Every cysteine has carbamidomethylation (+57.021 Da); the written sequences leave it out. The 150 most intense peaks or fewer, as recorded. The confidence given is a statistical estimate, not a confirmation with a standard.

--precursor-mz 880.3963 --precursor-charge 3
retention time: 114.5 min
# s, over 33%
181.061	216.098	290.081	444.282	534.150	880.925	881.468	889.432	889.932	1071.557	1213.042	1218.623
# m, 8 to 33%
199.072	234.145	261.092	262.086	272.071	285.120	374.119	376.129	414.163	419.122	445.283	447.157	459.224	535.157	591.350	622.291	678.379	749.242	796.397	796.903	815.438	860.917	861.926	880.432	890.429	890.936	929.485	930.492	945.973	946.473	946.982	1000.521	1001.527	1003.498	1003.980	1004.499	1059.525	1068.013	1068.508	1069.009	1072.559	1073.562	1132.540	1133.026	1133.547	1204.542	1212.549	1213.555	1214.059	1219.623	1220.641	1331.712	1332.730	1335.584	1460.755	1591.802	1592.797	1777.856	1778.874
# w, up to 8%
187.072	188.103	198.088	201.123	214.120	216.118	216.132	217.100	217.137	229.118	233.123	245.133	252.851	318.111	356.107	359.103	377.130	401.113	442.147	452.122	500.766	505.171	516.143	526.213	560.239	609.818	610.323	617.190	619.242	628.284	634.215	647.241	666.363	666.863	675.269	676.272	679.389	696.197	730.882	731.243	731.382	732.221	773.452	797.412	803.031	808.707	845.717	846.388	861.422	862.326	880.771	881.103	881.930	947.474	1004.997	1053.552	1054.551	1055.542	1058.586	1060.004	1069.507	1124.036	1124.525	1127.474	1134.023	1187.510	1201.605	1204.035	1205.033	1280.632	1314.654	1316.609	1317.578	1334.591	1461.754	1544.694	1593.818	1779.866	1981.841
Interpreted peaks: y2 (234.145), y4 (444.282), y5 (591.350), y6 (678.379), y7 (815.438), y8 (929.485), y9 (1000.521), y9^2 (500.766), y10 (1071.557), y11 (1218.623), y11^2 (609.818), y12 (1331.712), y12^2 (666.363), y13 (1460.755), y13^2 (730.882), y14 (1591.802), y14^2 (796.397), y15^2 (860.917), y16 (1777.856), y16^2 (889.432), y17^2 (945.973), y18^2 (1003.498), y19^2 (1068.013), y20^2 (1132.540), y21^2 (1212.549), b2 (216.098), b3 (376.129), b4 (505.171), b5 (634.215), b6 (749.242), b7 (862.326), y2-18 (216.132), y10-18 (1053.552), y11-17 (1201.605), y21-17^2 (1204.035), b2-18 (198.088), b2-17 (199.072), b3-17 (359.103), b5-17 (617.190), b6-17 (732.221), a2 (188.103), internal-GE (187.072), internal-LS (201.123), internal-DI (229.118), internal-EM (261.092), internal-CE-28 (262.086), internal-CE-18 (272.071), internal-CE (290.081), internal-GEM (318.111), internal-EED-18 (356.107), internal-EED (374.119), internal-CEE-18 (401.113), internal-CEE (419.122), internal-GEME (447.157), internal-CEED (534.150), b2 13C (217.100), b3 13C (377.130), y4 13C (445.283), internal-CEED 13C (535.157), y11^2 13C (610.323), y12^2 13C (666.863), y6 13C (679.389), y13^2 13C (731.382), y14^2 13C (796.903), y14^2 13C2 (797.412), y15^2 13C (861.422), y15^2 13C2 (861.926), y16^2 13C (889.932), y16^2 13C2 (890.429), y16^2 13C3 (890.936), y8 13C (930.492), y17^2 13C (946.473), y17^2 13C2 (946.982), y9 13C (1001.527), y10-18 13C (1054.551), y19^2 13C (1068.508), y19^2 13C2 (1069.009), y19^2 13C3 (1069.507), y10 13C (1072.559), y10 13C2 (1073.562), y21-17^2 13C (1204.542), y21-17^2 13C2 (1205.033), y21^2 13C (1213.042), y11 13C (1219.623), y13 13C (1461.754), y14 13C (1592.797), y16 13C (1778.874), y16 13C2 (1779.866)
First choice: SQCEEDIGEMELFAANHSFPLSK - very strong
Molecular formula: C113H171N29O40S2
Precursor error: -0.3 ppm
Explained intensity: 71%
Bonds covered: 19 of 22
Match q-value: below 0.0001
Source protein: Uncharacterized protein (NEMVEDRAFT_v1g233881, A7RFJ9)
Observed mass: 2638.167 Da
Order not shown by the fragments: S1-Q2, P20-L21, S22-K23

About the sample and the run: The analysed material came from Nematostella vectensis. Cleavage enzyme: trypsin. The instrument was Q Exactive, and the fragmentation method was HCD.